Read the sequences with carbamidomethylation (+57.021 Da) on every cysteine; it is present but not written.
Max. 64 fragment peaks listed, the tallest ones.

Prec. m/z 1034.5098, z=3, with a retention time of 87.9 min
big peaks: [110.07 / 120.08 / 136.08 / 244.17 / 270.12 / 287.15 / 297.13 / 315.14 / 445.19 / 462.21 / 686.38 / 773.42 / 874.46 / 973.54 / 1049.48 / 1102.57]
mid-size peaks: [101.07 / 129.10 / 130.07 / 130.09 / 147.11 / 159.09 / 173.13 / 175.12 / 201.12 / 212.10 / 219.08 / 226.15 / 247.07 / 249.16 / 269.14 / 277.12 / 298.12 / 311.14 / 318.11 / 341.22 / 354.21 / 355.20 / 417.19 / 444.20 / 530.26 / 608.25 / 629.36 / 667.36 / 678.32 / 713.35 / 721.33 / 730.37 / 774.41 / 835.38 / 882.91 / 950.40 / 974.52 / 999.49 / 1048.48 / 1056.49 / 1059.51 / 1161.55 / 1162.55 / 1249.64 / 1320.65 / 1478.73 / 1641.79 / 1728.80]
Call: QWFYLDNVIGHSYGTAFEVTSGGSLQPK (confidence 0.99)
Matched intensity: 81%; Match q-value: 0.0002; Organism: Homo sapiens; Residues whose order the peaks leave open: Q1-W2, Y4-S12, G14-T15, G23-Q26
Fragment annotation: 101.07 is a1, 110.07 is immonium H, 120.08 is immonium F, 129.10 is y1-H2O, 130.09 is y1-NH3, 136.08 is immonium Y, 147.11 is y1, 159.09 is immonium W, 173.13 is int(VT-CO), 201.12 is int(VT), 226.15 is y2-H2O, 244.17 is y2, 277.12 is int(FE), 287.15 is a2, 297.13 is b2-H2O, 298.12 is b2-NH3, 311.14 is int(FY), 315.14 is b2, 354.21 is y3-H2O, 355.20 is y3-NH3, 444.20 is b3-H2O, 445.19 is b3-NH3, 462.21 is b3, 608.25 is b4-NH3, 629.36 is y6, 678.32 is b11-H2O++, 686.38 is y7, 721.33 is b5-NH3, 773.42 is y8, 835.38 is b6-H2O, 874.46 is y9, 882.91 is b15-NH3++, 950.40 is b7-NH3, 973.54 is y10, 1048.48 is b8-H2O, 1049.48 is b8-NH3, 1056.49 is b18-NH3++, 1059.51 is y21-NH3++, 1102.57 is y11, 1162.55 is b9-NH3, 1249.64 is y12, 1320.65 is y13, 1478.73 is y15, 1641.79 is y16

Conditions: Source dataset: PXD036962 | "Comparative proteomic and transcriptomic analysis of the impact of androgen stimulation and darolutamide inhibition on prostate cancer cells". Source organism: Homo sapiens. Recorded for this sample: strain: VCaP; material: prostate cancer cell line. Protease used: trypsin. Tandem mass spectra were obtained on Q Exactive Plus by means of HCD fragmentation.